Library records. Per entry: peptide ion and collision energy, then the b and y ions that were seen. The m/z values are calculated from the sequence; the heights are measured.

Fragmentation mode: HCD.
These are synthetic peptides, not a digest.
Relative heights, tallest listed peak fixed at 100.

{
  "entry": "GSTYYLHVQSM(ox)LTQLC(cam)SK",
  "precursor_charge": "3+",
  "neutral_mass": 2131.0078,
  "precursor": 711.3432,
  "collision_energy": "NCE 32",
  "mzs": [145.061,147.113,234.145,246.108,394.175,507.260,542.262,606.292,635.318,685.319,724.355,736.366,780.897,849.450,862.429,921.446,943.961,994.484,996.485,1049.505,1083.517,1136.537,1211.576,1310.644],
  "intensities": [20,16,37,4,77,63,2,3,55,3,60,100,34,58,74,10,52,17,11,11,33,3,29,17],
  "ion": ["b2+","y1+","y2+","b3+","y3+","y4+","y9++","y10++","y5+","b6+","y12++","y6+","y13++","y7+","y14++","b8+","y15++","y16++","y8+","b9+","y9+","b10+","y10+","y11+"]
}

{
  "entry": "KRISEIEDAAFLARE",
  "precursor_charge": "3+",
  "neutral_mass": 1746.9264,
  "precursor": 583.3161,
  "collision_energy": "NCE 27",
  "mzs": [148.060,244.645,285.203,304.162,307.685,318.179,353.698,364.227,375.199,389.216,428.748,485.319,486.261,488.283,521.780,557.299,614.362,630.833,635.351,687.375,706.388,722.893,727.446,777.425,810.423,856.489,892.452,971.516,1021.495,1042.553,1113.590,1260.658],
  "intensities": [6,2,2,5,2,12,3,13,37,1,23,2,56,63,55,47,14,16,100,9,69,2,14,24,1,12,32,9,9,7,12,1],
  "ion": ["y1+","y4++","b2+","y2+","b5++","y5++","y6++","b6++","y3+","y7++","b7++","b4+","b8++","y4+","b9++","b10++","b5+","b11++","y5+","b12++","y6+","b13++","b6+","y7+","y14++","b7+","y8+","b8+","y9+","b9+","b10+","b11+"]
}

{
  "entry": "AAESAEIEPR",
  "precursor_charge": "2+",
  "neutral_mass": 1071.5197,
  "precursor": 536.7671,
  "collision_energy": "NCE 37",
  "mzs": [143.081,175.119,272.124,272.172,359.156,401.214,430.193,514.298,643.341,714.378,801.410,930.453,1001.490],
  "intensities": [47,9,8,100,4,18,2,38,32,27,48,19,2],
  "ion": ["b2+","y1+","b3+","y2+","b4+","y3+","b5+","y4+","y5+","y6+","y7+","y8+","y9+"]
}

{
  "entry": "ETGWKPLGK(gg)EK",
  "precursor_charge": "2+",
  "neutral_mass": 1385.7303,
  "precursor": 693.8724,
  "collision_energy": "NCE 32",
  "mzs": [147.113,231.098,288.119,457.277,474.198,518.293,550.317,575.315,578.827,629.351,688.399,785.452,913.547,1099.626,1111.589,1156.647],
  "intensities": [9,3,9,5,4,3,3,13,2,8,5,100,22,3,3,5],
  "ion": ["y1+","b2+","b3+","y7++","b4+","y3+","y8++","y4+","y9++","y10++","y5+","y6+","y7+","y8+","b9+","y9+"]
}

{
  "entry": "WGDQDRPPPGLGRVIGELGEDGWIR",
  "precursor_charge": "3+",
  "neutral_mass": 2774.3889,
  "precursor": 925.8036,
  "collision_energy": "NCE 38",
  "mzs": [175.119,244.108,288.203,359.135,531.304,646.331,716.858,758.322,822.934,832.395,851.445,912.492,915.966,945.479,961.018,1001.019,1009.545,1065.540,1123.053,1131.543,1151.564,1244.627,1343.695],
  "intensities": [86,8,6,14,100,16,10,33,6,18,6,9,7,11,21,15,55,8,29,26,14,9,13],
  "ion": ["y1+","b2+","y2+","b3+","y4+","y5+","b13++","b6+","b15++","y7+","b16++","y17++","b17++","y8+","y18++","b19++","y19++","b20++","b21++","y10+","b22++","y11+","y12+"]
}

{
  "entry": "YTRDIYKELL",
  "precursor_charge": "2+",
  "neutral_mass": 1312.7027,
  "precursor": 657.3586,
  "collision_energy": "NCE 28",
  "mzs": [132.102,245.186,265.118,374.229,421.219,470.748,502.324,535.269,536.246,575.827,591.811,649.330,665.387,812.394,940.489,1069.531],
  "intensities": [7,20,1,4,3,9,6,83,6,1,100,12,2,25,21,12],
  "ion": ["y1+","y2+","b2+","y3+","b3+","b7++","y4+","b8++","b4+","y9++","b9++","b5+","y5+","b6+","b7+","b8+"]
}

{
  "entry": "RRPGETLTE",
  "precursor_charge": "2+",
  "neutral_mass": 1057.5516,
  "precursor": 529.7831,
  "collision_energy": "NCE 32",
  "mzs": [148.060,249.108,298.667,313.210,349.191,362.192,405.733,456.257,596.326,746.357,810.458,902.458],
  "intensities": [37,100,46,32,44,3,59,84,4,40,9,7],
  "ion": ["y1+","y2+","b5++","b2+","b6++","y3+","b7++","b8++","b5+","y7+","b7+","y8+"]
}

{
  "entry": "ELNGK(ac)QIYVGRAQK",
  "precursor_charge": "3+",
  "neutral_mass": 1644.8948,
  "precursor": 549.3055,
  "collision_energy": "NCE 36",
  "mzs": [147.113,243.134,280.169,329.703,411.235,467.777,531.806,559.331,616.859,645.370,658.399,702.391,821.463,934.547,1062.605],
  "intensities": [13,5,4,11,17,4,4,58,9,16,62,19,100,38,32],
  "ion": ["y1+","b2+","y5++","y6++","y7++","y8++","y9++","y5+","y10++","y11++","y6+","y12++","y7+","y8+","y9+"]
}

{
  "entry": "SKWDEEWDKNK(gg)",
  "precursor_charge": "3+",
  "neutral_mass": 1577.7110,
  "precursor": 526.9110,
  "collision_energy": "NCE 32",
  "mzs": [216.134,259.124,261.156,323.645,375.199,388.167,402.214,402.704,481.206,503.294,517.241,589.260,618.321,646.283,659.789,775.326,804.400,933.442,961.405,1062.485,1076.432,1177.512,1204.527],
  "intensities": [100,3,33,5,24,7,32,4,3,27,39,5,53,42,16,48,27,5,4,3,11,4,4],
  "ion": ["b2+","b4++","y1+","b5++","y2+","b6++","b3+","y5++","b7++","y3+","b4+","y8++","y4+","b5+","b10++","b6+","y5+","y6+","b7+","y7+","b8+","y8+","b9+"]
}

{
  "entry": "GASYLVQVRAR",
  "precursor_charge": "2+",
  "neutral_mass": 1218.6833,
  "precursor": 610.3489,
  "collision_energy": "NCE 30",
  "mzs": [129.066,175.119,216.098,246.156,315.196,364.730,379.161,402.257,421.272,492.245,501.326,502.804,546.320,581.838,591.314,629.384,728.453,818.441,841.537,974.542,1004.600,1045.579],
  "intensities": [11,100,43,28,5,16,27,12,21,32,41,28,60,12,17,37,52,4,27,22,10,36],
  "ion": ["b2+","y1+","b3+","y2+","y5++","y6++","b4+","y3+","y7++","b5+","y4+","y8++","y9++","y10++","b6+","y5+","y6+","b8+","y7+","b9+","y8+","b10+"]
}

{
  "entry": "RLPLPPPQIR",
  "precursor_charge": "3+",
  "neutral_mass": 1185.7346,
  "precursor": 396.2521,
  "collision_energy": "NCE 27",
  "mzs": [175.119,184.126,257.161,270.192,288.203,289.195,305.687,354.214,367.245,416.262,480.329,513.314,610.367,707.420],
  "intensities": [3,7,2,21,1,3,13,17,2,1,100,46,56,16],
  "ion": ["y1+","b3++","y4++","b2+","y2+","b5++","y5++","y6++","b3+","y3+","b4+","y4+","y5+","y6+"]
}

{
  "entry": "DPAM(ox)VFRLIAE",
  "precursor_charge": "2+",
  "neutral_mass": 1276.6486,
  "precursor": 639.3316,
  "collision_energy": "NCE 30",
  "mzs": [148.060,213.087,219.098,284.124,332.182,417.202,431.159,473.744,530.228,565.805,581.818,601.367,748.435,833.397,847.504,946.482,994.539,1059.566,1065.576,1130.603],
  "intensities": [33,41,60,49,4,100,47,74,11,13,28,20,56,24,72,47,38,26,29,7],
  "ion": ["y1+","b2+","y2+","b3+","y3+","b7++","b4+","b8++","b5+","b10++","y10++","y5+","y6+","b7+","y7+","b8+","y8+","b9+","y9+","b10+"]
}

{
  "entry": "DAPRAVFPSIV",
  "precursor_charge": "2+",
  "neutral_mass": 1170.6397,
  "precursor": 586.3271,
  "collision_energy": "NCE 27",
  "mzs": [118.086,187.071,231.170,379.203,415.255,427.730,471.246,562.324,610.331,757.399,941.484,1054.568],
  "intensities": [10,8,29,7,38,22,15,11,26,100,84,23],
  "ion": ["y1+","b2+","y2+","b7++","y4+","b8++","b9++","y5+","b6+","b7+","b9+","b10+"]
}

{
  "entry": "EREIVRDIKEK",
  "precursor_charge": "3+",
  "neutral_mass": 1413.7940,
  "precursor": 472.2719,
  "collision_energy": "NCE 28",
  "mzs": [147.113,259.171,276.155,286.151,392.227,404.250,415.194,449.741,500.811,506.283,517.334,528.278,565.332,570.330,627.346,632.361,634.852],
  "intensities": [38,2,11,2,7,2,5,38,8,7,8,2,5,71,2,3,100],
  "ion": ["y1+","y4++","y2+","b2+","b6++","y3+","b3+","b7++","y8++","b8++","y4+","b4+","y9++","b9++","b5+","y5+","b10++"]
}